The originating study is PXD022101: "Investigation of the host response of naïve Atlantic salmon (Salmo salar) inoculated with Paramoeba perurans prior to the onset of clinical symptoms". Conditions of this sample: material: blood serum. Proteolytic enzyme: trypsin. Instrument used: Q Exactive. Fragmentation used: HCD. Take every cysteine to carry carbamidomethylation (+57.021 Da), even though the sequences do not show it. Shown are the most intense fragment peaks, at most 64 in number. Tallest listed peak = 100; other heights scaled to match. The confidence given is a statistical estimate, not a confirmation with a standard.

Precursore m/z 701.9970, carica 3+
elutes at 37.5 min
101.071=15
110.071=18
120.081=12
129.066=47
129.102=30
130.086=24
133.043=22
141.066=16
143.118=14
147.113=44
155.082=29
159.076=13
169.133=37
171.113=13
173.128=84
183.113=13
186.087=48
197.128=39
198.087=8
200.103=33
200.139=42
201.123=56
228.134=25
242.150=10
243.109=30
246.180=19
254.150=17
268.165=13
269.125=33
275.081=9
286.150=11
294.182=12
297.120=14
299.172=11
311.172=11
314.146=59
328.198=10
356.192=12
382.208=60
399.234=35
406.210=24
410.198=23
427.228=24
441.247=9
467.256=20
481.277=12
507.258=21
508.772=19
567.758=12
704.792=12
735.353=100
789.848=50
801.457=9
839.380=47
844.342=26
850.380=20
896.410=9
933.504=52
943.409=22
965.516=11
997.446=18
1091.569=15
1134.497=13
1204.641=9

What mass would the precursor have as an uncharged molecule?
The m/z less the proton mass (1.00728), all multiplied by 3, is 2102.969 Da.

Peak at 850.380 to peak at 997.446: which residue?
The separation is 147.066, consistent with phenylalanine (F) at residue mass 147.068.

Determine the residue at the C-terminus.
The residue is lysine (K).

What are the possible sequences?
{"AGANIVGINCHFDPMTCVK": 0.99}

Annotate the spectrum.
ion	m/z
y6	735.353
b4	314.146
y13 2+	789.848
internal AN	186.087
b2	129.066
y14 2+	839.380
y1	147.113
internal NI-CO	200.139
a5	399.234
b3	200.103
y1-H2O	129.102
internal GAN	243.109
internal NI	228.134
b5	427.228
y1-NH3	130.086
y3	406.210
immonium C(cam)	133.043
y4	507.258
y7	850.380
y2	246.180
y8	997.446
immonium H	110.071
a2	101.071
b4-NH3	297.120
internal GI-CO	143.118
internal GI	171.113
y9	1134.497
y9 2+	567.758
immonium F	120.081
y11 2+	704.792
internal GANI	356.192
internal ANI	299.172
a4	286.150
internal NC	275.081

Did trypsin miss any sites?
Count: 0.

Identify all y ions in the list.
y1, y2, y3, y4, y6, y7, y8, y9, y11, y13 and y14.